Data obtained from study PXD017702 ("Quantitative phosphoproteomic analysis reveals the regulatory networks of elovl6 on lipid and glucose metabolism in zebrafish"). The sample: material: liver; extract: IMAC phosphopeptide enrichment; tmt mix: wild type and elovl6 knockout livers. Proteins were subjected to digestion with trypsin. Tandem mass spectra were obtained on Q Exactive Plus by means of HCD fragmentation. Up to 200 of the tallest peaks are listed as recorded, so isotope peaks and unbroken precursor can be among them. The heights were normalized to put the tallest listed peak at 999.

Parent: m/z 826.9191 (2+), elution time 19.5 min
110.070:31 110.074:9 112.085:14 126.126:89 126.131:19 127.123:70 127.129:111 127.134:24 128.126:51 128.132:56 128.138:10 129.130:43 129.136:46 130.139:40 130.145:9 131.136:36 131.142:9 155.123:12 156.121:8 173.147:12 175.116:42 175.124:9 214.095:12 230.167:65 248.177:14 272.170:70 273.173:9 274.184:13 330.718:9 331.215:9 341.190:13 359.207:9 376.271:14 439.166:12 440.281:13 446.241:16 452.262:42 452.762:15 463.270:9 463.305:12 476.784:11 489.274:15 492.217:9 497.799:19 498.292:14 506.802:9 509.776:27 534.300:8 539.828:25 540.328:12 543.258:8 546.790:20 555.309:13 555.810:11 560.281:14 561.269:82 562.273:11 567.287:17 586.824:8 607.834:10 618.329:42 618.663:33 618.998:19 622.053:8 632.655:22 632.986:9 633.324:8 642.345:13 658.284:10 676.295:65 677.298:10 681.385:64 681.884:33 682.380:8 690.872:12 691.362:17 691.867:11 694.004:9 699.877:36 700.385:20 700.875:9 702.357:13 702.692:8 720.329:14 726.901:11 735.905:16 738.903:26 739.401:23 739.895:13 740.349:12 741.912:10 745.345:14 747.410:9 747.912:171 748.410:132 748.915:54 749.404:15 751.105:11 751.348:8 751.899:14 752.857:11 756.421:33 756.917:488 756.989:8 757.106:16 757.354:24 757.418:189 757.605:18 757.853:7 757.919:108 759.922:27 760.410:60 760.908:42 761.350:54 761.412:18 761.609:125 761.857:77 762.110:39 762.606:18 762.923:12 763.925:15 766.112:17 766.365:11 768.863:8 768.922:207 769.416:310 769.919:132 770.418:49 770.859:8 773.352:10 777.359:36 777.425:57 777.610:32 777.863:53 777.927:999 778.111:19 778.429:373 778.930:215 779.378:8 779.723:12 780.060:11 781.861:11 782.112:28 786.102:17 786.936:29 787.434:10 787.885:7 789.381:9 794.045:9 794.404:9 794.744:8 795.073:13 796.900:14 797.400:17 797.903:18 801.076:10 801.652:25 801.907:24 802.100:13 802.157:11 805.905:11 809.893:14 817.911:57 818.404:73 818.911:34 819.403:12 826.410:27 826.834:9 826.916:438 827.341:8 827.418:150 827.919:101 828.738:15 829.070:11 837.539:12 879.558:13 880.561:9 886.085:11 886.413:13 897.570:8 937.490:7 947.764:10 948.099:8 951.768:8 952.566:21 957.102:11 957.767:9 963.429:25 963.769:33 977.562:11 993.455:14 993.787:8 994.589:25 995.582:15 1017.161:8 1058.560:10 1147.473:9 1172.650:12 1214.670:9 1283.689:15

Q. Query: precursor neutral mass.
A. 1651.824 Da. Working: subtract the proton mass 1.00728 from the m/z, then multiply by 2.

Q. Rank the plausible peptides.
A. (+229.16)-SEDDILRRS(+79.97)PR (confidence 0.99)

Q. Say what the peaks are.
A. 777.927: precursor-H3PO4++, 826.916: precursor++, 778.429: precursor-H3PO4++ iso1, 778.930: precursor-H3PO4++ iso2, 827.418: precursor++ iso1, 127.129: reporter, 827.919: precursor++ iso2, 126.126: reporter, 561.269: b3, 818.404: precursor-NH3++, 127.123: reporter, 272.170: y2, 676.295: b4, 230.167: cleaved tag, 817.911: precursor-H2O++, 128.132: reporter, 128.126: reporter, 129.136: reporter, 129.130: reporter, 175.116: y1, 130.139: reporter, 131.136: reporter, 818.911: precursor-NH3++ iso1, 994.589: y8-H3PO4, 127.134: reporter, 546.790: y8++, 126.131: reporter, 497.799: y8-H3PO4++, 446.241: b2, 489.274: y7++, 1283.689: b9-H3PO4, 112.085: imm R-NH3, 642.345: b9-H3PO4++, 879.558: y7-H3PO4, 440.281: y7-H3PO4++, 555.309: y9-H3PO4++, 341.190: y3-H3PO4, 439.166: y3, 690.872: b10-H3PO4++, 555.810: y9-H3PO4++ iso1, 562.273: b3 iso1, 658.284: b4-H2O, 1058.560: b7, 607.834: b8++, 677.298: b4 iso1, 128.138: reporter, 1214.670: b8, 130.145: reporter, 789.381: b5, 880.561: y7-H3PO4 iso1, 273.173: y2 iso1, 131.142: reporter, 543.258: b3-H2O

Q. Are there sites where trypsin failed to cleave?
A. Missed cleavage count: 2; located after R7 and R8.

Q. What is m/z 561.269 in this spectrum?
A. m/z 561.269 is labelled b3, which refers to the first 3 residues (SED), charge 1+.

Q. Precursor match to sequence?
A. Taking 826.9196 as the calculated m/z, the error equals -0.6 ppm.